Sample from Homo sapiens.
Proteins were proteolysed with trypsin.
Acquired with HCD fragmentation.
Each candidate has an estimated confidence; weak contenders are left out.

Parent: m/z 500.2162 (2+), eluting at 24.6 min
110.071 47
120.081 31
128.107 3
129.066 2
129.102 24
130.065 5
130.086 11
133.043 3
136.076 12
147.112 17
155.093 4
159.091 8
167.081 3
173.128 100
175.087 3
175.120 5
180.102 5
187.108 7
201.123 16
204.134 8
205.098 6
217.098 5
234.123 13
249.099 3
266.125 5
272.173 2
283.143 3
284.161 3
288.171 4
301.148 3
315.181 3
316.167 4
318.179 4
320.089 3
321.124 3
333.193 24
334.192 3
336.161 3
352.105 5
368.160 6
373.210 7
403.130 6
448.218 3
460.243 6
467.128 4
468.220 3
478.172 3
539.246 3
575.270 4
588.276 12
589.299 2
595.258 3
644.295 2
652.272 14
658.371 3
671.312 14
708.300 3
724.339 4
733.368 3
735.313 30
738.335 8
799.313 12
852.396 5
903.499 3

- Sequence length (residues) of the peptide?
  The peptide is 8 residues long.

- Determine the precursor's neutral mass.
  998.418 Da, found by subtracting 1.00728 from the m/z and multiplying the difference by 2.

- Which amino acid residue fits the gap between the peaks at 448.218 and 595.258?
  gap=147.040; residue=methionine (M) with oxidation; residue mass=147.035

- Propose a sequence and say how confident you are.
  - SLM[Oxidation]GM[Oxidation]DWK | 99%

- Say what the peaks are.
  129.102 = y_1-H2O; 130.086 = y_1-NH3; 147.112 = y_1; 159.091 = immonium W; 173.128 = a_2; 201.123 = b_2; 284.161 = b_3-CH4SO; 315.181 = y_2-H2O; 316.167 = y_2-NH3; 320.089 = int GM[Oxidation]D; 333.193 = y_2; 448.218 = y_3; 467.128 = int M[Oxidation]GM[Oxidation]D; 468.220 = parent-CH4SO++; 588.276 = y_5-CH4SO; 595.258 = y_4; 652.272 = y_5; 735.313 = y_6-CH4SO; 799.313 = y_6

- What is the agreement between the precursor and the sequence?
  The m/z calculates to 500.2173, so the error is -2.3 ppm.

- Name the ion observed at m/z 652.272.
  m/z 652.272, ion y_5, the last 5 residues (GMDWK), charge 1+.

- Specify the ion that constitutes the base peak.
  The peak at m/z 173.128 comes from a_2, that is, the first 2 residues (SL), charge 1+, minus CO.